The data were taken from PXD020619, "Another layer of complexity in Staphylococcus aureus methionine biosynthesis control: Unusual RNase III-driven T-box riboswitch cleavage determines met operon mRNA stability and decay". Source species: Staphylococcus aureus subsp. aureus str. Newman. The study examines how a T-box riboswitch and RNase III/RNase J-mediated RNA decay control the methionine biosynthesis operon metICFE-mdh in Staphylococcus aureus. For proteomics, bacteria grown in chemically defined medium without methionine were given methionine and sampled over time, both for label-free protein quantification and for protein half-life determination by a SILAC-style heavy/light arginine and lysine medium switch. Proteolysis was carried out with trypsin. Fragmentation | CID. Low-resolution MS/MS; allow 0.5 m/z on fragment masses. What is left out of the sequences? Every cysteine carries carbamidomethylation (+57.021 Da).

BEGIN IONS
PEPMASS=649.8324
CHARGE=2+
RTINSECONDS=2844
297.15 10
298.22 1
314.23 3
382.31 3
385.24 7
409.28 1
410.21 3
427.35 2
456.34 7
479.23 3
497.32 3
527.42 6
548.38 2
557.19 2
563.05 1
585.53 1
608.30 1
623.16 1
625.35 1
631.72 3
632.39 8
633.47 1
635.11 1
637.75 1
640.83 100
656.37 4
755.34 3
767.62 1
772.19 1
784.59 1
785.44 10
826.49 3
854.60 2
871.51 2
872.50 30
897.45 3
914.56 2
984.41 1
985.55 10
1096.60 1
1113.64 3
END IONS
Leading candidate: QGQISEEAASIR[+10.0083], confident, 99%
Mass error: +0.1 ppm
Explained intensity: 83%
Backbone bonds with an ion: 8 of 11
Annotation: 297.15 is b3-17, 314.23 is b3, 385.24 is y3, 409.28 is b4-18, 410.21 is b4-17, 456.34 is y4, 497.32 is b5-17, 527.42 is y5, 625.35 is b6-18, 640.83 is parent-18^2, 656.37 is y6, 755.34 is b7-17, 785.44 is y7, 826.49 is b8-17, 854.60 is y8-18, 872.50 is y8, 897.45 is b9-17, 985.55 is y9, 1113.64 is y10